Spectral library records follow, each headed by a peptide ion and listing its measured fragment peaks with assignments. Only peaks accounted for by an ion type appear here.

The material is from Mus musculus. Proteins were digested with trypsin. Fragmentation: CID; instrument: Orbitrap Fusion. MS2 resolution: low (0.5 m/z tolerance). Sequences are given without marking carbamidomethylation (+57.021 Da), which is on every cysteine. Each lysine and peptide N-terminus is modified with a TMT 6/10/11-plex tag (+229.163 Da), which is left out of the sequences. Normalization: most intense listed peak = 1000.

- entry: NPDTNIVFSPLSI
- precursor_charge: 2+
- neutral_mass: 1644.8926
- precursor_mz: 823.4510
344.31: 99 "b1"; 411.41: 61 "y4-H2O"; 424.46: 57 "b2-NH3"; 429.42: 323 "y4"; 516.47: 556 "y5"
657.45: 112 "b4"; 663.46: 302 "y6"; 762.53: 327 "y7"; 771.42: 70 "b5"; 814.86: 278 "p-H2O²⁺"
884.72: 488 "b6"; 983.67: 734 "b7"; 984.57: 115 "b7 13C"; 989.57: 98 "y9"; 1130.74: 1000 "b8"
1217.83: 704 "b9"
$$$$
Confidence: 99%

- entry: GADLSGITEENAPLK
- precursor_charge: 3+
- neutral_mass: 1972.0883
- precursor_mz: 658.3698
376.37: 207 "y1"; 489.43: 29 "y2"; 528.47: 48 "b9-H2O²⁺"; 537.49: 28 "b9²⁺"; 586.48: 1000 "y3"
587.52: 518 "y3 13C"; 602.06: 47 "b10²⁺"; 694.73: 803 "y11²⁺ or b12²⁺"; 730.48: 42 "b6"; 754.57: 31 "y5-NH3"
771.59: 92 "y5"; 772.45: 36 "y5 13C"; 843.50: 160 "b7"; 844.61: 64 "b7 13C"; 883.58: 27 "y6-NH3"
944.66: 46 "b8"; 945.57: 34 "b8 13C"; 1073.59: 37 "b9"; 1202.77: 28 "b10"
$$$$
Confidence: 99%

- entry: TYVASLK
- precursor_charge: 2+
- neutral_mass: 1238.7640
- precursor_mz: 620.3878
303.39: 158 "a1"; 331.36: 396 "b1"; 376.38: 512 "y1"; 466.43: 70 "a2"; 476.33: 83 "b2-H2O"
489.47: 353 "y2"; 494.30: 834 "b2"; 576.49: 633 "y3"; 593.45: 842 "b3"; 611.50: 360 "p-H2O²⁺"
647.49: 1000 "y4"; 648.31: 73 "y4 13C"; 664.51: 493 "b4"; 746.70: 488 "y5"; 751.60: 488 "b5"
846.74: 103 "b6-H2O"; 864.72: 243 "b6"; 909.72: 671 "y6"; 910.87: 68 "y6 13C"
$$$$
Confidence: 99%

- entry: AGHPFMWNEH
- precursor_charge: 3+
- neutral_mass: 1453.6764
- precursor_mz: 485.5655
156.01: 175 "y1"; 285.30: 39 "y2"; 358.27: 107 "b2"; 370.28: 58 "b5²⁺"; 435.88: 42 "b6²⁺"
467.43: 223 "a3"; 480.98: 262 "y7²⁺"; 495.36: 1000 "b3"; 496.45: 375 "b3 13C"; 585.34: 245 "y4"
650.63: 215 "b9²⁺"; 716.37: 388 "y5"; 863.46: 76 "y6"
$$$$
Confidence: 99%